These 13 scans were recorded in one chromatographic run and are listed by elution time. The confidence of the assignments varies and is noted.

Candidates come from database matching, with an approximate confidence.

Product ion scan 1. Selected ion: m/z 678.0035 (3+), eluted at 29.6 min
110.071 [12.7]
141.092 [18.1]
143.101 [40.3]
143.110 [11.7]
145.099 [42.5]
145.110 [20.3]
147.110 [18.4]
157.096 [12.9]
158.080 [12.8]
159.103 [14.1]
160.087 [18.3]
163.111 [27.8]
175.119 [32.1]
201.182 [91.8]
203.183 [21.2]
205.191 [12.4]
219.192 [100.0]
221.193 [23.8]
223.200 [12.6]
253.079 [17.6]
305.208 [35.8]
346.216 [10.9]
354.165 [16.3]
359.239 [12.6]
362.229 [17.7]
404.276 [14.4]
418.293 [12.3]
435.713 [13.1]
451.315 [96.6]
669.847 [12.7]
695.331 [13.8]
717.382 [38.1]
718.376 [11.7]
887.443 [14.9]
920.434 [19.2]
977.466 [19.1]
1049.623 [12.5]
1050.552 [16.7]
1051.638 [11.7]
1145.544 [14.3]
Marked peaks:
* 175.12 = y1 +R
* 695.33 = y6
* 920.43 = y8 +PQ
* 977.47 = y9 +G
* 1145.54 = y11 +PA
* 362.23 = b1 +(itraq8)-G
* 717.38 = b5
* 887.44 = b7 +P(ox)G
First choice: (itraq8)-GP(ox)AGNP(ox)GPAGPQGFQGMR - speculative

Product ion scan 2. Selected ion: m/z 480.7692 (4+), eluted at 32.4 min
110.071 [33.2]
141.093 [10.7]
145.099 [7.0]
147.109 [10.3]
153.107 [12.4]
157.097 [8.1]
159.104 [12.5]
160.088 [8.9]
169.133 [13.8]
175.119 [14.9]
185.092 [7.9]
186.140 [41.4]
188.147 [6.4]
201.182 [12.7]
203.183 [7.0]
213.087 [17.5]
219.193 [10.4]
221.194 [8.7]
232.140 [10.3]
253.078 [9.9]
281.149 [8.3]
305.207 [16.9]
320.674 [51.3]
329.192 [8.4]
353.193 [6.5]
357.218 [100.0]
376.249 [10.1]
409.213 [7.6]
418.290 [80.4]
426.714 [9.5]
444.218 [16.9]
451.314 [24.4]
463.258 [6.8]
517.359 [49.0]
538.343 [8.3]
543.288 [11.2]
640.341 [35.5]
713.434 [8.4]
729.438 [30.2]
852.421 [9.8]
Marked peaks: no ion series assigned
First choice: unidentified

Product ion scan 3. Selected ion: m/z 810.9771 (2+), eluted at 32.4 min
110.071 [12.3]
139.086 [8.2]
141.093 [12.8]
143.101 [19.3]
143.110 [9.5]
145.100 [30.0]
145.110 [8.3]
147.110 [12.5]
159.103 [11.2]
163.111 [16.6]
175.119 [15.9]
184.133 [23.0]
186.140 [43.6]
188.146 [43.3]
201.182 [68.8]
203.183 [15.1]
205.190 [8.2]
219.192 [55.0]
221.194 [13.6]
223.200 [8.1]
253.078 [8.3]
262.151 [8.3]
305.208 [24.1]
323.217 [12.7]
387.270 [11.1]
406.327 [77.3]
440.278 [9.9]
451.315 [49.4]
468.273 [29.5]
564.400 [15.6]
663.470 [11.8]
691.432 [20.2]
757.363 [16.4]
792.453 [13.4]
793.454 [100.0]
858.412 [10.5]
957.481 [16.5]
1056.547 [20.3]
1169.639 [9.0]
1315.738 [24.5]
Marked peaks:
* 451.32 = y1 +K(itraq8)
* 564.40 = y2 +I
* 663.47 = y3 +V
* 468.27 = b1 +(itraq8)-Y
* 757.36 = b4 +SSD
* 858.41 = b5 +T
* 957.48 = b6 +V
* 1056.55 = b7 +V
* 1169.64 = b8 +I
* 440.28 = a1
First choice: (itraq8)-YSSDTVVIK(itraq8) picked at isotope +1 - firm
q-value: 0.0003 | Taxon: Penaeus vannamei | Order not fixed by the main ion series: S2-D4

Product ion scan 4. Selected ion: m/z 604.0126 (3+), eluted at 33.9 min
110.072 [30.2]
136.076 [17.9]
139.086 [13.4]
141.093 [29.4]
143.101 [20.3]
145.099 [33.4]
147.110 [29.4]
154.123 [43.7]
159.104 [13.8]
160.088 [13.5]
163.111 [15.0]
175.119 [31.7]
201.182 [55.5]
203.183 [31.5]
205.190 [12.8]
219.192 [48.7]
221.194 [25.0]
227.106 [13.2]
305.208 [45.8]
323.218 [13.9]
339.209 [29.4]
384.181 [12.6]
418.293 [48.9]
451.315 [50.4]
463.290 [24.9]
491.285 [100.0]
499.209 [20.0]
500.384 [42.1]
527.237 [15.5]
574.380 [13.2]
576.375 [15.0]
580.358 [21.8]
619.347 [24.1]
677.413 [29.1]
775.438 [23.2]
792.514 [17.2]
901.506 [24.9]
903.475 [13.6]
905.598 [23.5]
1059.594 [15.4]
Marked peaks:
* 451.32 = y1 +K(itraq8)
* 580.36 = y2 +E
* 677.41 = y3 +P
* 339.21 = y3(2+)
* 491.29 = b1 +(itraq8)-W
* 619.35 = b2 +Q
* 775.44 = b4 +VG
* 463.29 = a1
First choice: (itraq8)-WQVGVSGNPEK(itraq8) picked at isotope +1 - firm
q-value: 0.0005 | Taxon: Penaeus vannamei | Order not fixed by the main ion series: V3-G4, V5-N8

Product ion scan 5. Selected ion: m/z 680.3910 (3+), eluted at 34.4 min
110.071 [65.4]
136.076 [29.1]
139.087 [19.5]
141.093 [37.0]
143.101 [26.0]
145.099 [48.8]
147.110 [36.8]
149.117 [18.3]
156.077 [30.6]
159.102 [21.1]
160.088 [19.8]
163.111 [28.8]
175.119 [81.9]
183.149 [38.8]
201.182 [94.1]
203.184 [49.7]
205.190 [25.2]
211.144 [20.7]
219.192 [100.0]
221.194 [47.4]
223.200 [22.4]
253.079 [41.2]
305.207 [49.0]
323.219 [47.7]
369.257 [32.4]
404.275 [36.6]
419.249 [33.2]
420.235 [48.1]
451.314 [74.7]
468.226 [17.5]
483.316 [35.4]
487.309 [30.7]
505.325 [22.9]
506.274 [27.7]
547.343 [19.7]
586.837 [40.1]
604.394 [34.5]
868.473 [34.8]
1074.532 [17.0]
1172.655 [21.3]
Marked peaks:
* 175.12 = y1 +R
* 1074.53 = y9
* 369.26 = b1(2+) +(itraq8)-K(itraq8)
* 483.32 = b3(2+) +ID
* 547.34 = b4(2+) +Q
First choice: (itraq8)-K(itraq8)IDQVSIEEVDR - tentative

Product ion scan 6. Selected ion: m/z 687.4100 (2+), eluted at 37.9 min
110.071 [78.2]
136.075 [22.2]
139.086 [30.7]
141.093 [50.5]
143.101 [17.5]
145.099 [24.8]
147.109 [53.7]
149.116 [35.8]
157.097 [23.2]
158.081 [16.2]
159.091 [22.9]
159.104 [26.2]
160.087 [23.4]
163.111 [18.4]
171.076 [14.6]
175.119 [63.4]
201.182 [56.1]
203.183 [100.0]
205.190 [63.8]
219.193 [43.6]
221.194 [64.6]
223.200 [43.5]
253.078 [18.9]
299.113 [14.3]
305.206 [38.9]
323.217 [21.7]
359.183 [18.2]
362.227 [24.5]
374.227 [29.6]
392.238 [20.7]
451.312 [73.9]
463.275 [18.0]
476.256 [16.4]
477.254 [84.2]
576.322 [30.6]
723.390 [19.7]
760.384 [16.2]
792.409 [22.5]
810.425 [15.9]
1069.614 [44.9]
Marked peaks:
* 451.31 = y1 +K(itraq8)
* 362.23 = b1 +(itraq8)-G
* 477.25 = b2 +D
* 576.32 = b3 +V
* 723.39 = b4 +F
* 810.43 = b5 +S
* 792.41 = b5-H2O
* 305.21 = cleaved tag
First choice: (itraq8)-GDVFSIK(itraq8) - good
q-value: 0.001 | Order not fixed by the main ion series: none

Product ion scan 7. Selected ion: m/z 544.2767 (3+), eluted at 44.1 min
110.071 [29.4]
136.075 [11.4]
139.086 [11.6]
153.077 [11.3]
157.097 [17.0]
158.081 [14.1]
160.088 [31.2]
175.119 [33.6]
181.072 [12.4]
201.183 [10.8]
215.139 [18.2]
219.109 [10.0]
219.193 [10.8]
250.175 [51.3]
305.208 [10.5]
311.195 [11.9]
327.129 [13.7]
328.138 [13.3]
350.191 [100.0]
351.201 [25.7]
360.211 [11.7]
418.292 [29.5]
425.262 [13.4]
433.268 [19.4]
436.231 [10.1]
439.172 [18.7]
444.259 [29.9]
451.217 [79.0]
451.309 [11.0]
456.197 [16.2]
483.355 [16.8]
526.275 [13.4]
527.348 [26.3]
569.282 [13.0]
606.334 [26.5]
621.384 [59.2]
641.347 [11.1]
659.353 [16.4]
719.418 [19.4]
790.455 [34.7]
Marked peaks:
* 175.12 = y1 +R
* 436.23 = y3 +FN
* 790.46 = y6 +LQL
* 433.27 = b1 +(itraq8)-Q
First choice: (itraq8)-QC(cam)MDLQLFNR picked at isotope +2 - speculative

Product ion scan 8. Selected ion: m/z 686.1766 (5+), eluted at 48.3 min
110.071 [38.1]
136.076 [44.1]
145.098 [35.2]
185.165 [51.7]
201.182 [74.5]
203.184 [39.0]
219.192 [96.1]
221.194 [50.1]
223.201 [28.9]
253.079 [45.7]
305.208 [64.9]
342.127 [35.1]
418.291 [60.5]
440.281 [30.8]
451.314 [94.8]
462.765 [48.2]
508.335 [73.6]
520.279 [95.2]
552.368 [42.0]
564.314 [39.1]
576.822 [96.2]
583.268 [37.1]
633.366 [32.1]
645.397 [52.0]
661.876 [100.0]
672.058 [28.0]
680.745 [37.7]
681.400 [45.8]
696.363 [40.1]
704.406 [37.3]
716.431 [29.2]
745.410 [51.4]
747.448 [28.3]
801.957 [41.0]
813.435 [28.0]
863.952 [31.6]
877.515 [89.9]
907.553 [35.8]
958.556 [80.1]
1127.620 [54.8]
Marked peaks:
* 451.31 = y1 +K(itraq8)
* 508.34 = y2 +G
* 645.40 = y3 +H
* 716.43 = y4 +A
* 462.77 = y6(2+) +AH
* 907.55 = b5
* 745.41 = b10(2+)
* 801.96 = b11(2+) +L
* 185.17 = a2
* 342.13 = internal PED
* 583.27 = internal PEDLQ
* 110.07 = imm. H
First choice: LVDK(itraq8)FPEDLQLVTSSEGILNAHAHGK(itraq8) - good
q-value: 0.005 | Taxon: Penaeus vannamei | Order not fixed by the main ion series: L1-F5, P6-Q10, V12-N20, A21-H22

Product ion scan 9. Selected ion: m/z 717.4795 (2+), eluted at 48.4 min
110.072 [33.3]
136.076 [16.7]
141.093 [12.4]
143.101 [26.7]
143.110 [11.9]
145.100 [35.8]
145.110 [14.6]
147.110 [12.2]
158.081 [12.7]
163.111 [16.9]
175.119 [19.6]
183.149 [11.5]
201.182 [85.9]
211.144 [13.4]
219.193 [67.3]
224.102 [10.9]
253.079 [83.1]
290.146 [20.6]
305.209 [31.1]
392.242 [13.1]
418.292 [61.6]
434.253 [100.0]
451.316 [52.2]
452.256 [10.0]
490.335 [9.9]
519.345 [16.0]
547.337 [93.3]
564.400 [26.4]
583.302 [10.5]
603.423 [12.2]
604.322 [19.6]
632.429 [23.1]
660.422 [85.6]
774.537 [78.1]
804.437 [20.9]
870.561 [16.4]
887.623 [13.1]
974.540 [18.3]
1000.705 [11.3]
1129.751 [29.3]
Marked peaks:
* 451.32 = y1 +K(itraq8)
* 564.40 = y2 +L
* 774.54 = y4 +PI
* 887.62 = y5 +L
* 1000.71 = y6 +L
* 434.25 = b1 +(itraq8)-E
* 547.34 = b2 +L
* 660.42 = b3 +L
* 870.56 = b5 +PI
* 519.35 = a2
* 632.43 = a3
* 183.15 = internal LP-CO
* 211.14 = internal LP
First choice: (itraq8)-ELLPILK(itraq8) - fair

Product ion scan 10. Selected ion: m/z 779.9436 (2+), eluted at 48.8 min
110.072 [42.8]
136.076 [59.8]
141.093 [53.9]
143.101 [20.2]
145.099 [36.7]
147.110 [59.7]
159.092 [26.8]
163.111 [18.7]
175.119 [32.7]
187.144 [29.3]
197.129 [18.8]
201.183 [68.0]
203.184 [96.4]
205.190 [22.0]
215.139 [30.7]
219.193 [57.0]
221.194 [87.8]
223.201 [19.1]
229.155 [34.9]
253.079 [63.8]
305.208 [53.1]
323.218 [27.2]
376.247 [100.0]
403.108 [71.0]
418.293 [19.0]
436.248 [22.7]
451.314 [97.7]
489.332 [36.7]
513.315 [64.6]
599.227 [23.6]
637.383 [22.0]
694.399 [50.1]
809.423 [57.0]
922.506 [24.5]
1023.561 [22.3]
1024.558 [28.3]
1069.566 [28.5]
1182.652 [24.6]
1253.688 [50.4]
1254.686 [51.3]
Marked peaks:
* 175.12 = y1 +R
* 513.32 = y4 +IQP
* 1069.57 = y10
* 1182.65 = y11 +I
* 376.25 = b1 +(itraq8)-A
* 489.33 = b2 +I
First choice: (itraq8)-AIAEAVADIQPR picked at isotope +1 - tentative

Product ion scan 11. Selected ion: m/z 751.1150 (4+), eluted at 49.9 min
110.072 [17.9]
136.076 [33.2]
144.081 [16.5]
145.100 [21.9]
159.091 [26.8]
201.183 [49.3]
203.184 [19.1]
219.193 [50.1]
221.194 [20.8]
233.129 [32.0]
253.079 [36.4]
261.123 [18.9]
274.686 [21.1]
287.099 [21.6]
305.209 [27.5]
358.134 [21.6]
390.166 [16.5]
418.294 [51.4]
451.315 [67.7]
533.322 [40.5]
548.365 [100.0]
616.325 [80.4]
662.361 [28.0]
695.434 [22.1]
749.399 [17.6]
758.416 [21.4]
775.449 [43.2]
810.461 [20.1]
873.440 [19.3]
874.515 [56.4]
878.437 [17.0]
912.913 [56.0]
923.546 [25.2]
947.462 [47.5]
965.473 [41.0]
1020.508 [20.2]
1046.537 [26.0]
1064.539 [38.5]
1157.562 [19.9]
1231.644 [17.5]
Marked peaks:
* 451.32 = y1 +K(itraq8)
* 758.42 = y3 +FC(cam)
* 873.44 = y4 +D
* 1020.51 = y5 +F
* 1157.56 = y6 +H
* 912.91 = y11(2+)
* 418.29 = b1 +(itraq8)-L
* 533.32 = b2 +N(deam)
* 749.40 = b4 +SE
* 878.44 = b5 +E
* 965.47 = b6 +S
* 1064.54 = b7 +V
* 947.46 = b6-H2O
* 1046.54 = b7-H2O
* 233.13 = internal PY-CO
* 261.12 = internal PY
* 390.17 = internal PYE
* 110.07 = imm. H
* 136.08 = imm. Y
First choice: (itraq8)-LN(deam)SEESVIPYEYDHFDFC(cam)K(itraq8) - firm
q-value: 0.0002 | Taxon: Penaeus vannamei | Order not fixed by the main ion series: S3-E4, P9-D13, F17-C18

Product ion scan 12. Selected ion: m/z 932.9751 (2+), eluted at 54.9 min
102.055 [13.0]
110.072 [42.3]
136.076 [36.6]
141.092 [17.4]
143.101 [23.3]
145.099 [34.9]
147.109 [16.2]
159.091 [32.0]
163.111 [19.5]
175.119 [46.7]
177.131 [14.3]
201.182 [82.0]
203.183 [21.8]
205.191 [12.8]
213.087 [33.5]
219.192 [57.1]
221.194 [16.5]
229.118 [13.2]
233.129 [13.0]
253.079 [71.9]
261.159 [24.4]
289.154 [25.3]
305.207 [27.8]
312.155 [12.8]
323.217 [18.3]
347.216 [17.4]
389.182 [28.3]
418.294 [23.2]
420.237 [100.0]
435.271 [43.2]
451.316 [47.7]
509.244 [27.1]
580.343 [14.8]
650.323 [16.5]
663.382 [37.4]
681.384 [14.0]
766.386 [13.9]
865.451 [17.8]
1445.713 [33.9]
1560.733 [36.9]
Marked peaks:
* 175.12 = y1 +R
* 435.27 = y3 +FI
* 663.38 = y5 +LD
* 865.45 = y7 +SD
* 1445.71 = y12
* 420.24 = b1 +(itraq8)-N(deam)
* 1560.73 = b11-NH3
First choice: (itraq8)-N(deam)SFQAFSDLDFIR - tentative

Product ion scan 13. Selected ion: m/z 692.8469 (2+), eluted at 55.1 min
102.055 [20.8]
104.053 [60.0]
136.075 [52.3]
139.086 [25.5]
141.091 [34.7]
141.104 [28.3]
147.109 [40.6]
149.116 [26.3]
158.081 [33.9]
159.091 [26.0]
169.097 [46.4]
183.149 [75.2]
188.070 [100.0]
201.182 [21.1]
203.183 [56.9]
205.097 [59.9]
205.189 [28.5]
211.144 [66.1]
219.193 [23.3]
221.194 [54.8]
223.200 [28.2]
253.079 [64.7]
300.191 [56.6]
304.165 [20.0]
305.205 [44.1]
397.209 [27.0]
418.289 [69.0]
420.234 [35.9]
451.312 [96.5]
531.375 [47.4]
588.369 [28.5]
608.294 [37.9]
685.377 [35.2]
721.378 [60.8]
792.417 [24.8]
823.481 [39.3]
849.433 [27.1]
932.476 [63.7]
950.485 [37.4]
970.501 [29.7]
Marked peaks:
* 205.10 = y1 +W
* 304.17 = y2 +V
* 420.23 = b1 +(itraq8)-D
* 608.29 = b3 +MG
* 721.38 = b4 +L
* 792.42 = b5 +A
* 849.43 = b6 +G
* 950.49 = b7 +T
* 932.48 = b7-H2O
* 104.05 = imm. M
* 159.09 = imm. W
First choice: (itraq8)-DMGLAGTMVW - firm
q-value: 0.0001 | Order not fixed by the main ion series: M2-G3

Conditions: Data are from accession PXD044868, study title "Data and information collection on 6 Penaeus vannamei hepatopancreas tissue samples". The sample comes from Penaeus vannamei. Recorded for this sample: material: hepatopancreas; treatment: white spot syndrome virus infection; time: 12 h post infection. The proteins underwent trypsin digestion. The mass spectrometer used for acquisition was Q Exactive HF.